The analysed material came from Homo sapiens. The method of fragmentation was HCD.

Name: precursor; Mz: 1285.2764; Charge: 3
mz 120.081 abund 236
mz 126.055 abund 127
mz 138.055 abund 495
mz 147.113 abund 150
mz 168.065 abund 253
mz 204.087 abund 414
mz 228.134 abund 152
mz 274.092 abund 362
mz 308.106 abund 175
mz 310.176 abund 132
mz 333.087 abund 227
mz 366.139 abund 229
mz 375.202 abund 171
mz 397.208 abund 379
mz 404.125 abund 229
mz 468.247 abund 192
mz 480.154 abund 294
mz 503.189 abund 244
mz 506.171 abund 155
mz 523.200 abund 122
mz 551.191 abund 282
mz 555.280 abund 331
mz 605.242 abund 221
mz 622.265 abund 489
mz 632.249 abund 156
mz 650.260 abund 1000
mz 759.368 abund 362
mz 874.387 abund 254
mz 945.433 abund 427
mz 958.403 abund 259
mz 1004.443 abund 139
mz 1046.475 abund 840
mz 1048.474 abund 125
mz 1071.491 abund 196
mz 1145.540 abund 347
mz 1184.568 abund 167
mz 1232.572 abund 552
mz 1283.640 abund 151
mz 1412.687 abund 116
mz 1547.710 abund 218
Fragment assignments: y1 (147.113), y2 (310.176), y3 (397.208), y4 (468.247), y5 (555.280), y7 (759.368), y8 (874.387), y9 (945.433), y10 (1046.475), y11 (1145.540), y12 (1232.572), y15 (1547.710), b2 (308.106), b4 (480.154), b5 (551.191), b6 (650.260), b10 (1004.443), b6-H2O (632.249), a5 (523.200), a6 (622.265), internal-VQ (228.134), internal-C(+57.02)GD (333.087), internal-VQF (375.202), internal-C(+57.02)GDA (404.125), immonium F (120.081)
What it could be:
1. FC(+57.02)GDAVPGSISSEGNELLVQFVSDLSVTADGFSASYK 90%
Molecular formula: C169H257N41O60S; Monoisotopic mass: 3852.8040 Da; Matched intensity: 69%; Precursor neutral mass: 3852.807 Da